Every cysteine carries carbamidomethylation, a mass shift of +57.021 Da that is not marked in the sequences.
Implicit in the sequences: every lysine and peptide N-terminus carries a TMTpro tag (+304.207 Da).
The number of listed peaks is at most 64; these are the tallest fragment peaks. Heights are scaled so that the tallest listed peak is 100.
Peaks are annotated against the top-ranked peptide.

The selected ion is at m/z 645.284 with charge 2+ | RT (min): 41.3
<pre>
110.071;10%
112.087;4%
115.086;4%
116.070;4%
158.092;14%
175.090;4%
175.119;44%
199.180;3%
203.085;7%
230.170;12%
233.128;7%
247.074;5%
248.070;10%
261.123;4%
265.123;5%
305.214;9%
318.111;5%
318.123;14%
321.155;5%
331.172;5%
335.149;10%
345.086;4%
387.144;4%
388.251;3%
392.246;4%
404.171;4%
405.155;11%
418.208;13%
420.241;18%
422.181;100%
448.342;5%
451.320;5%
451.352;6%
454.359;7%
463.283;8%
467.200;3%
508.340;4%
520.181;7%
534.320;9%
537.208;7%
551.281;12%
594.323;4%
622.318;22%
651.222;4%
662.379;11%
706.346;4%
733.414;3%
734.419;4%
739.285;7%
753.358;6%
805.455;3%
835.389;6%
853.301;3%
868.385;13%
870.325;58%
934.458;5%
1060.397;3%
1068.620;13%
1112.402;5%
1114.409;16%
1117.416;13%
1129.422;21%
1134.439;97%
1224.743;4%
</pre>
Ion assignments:
imm R-NH3 112.087
y1-NH3+ 158.092
internal MA-CO 175.090
y1+ 175.119
internal MA 203.085
internal MD 247.074
internal SC 248.070
whole tag 305.214
internal AMD 318.111
y2-NH3+ 318.123
y2+ 335.149
a1+ 392.246
y3-H2O+ 404.171
y3-NH3+ 405.155
b1+ 420.241
y3+ 422.181
y4-NH3+ 520.181
y4+ 537.208
b2+ 551.281
a3+ 594.323
b3+ 622.318
y5-NH3+ 651.222
y6+ 739.285
b4+ 753.358
y7-NH3+ 853.301
b5+ 868.385
y7+ 870.325
Peptide candidates:
1) DMAMDSCR	99%
Modifications: only the fixed ones
Elemental formula: C43[13C]7H85N13[15N]2O18S3
Theoretical neutral mass: 1288.5535 Da
Share of listed intensity explained: 55%
Bond coverage: 7 of 7
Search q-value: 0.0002
Taxon: Mus musculus
Precursor neutral mass: 1288.553 Da
Order not shown by the fragments: none

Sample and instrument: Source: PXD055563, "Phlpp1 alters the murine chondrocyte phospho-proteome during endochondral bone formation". The sample was prepared from Mus musculus. Experimental condition: material: chondrocytes; extract: total protein (unenriched); fraction: 03. For digestion, trypsin was used. Note that the instrument was Orbitrap Fusion Lumos.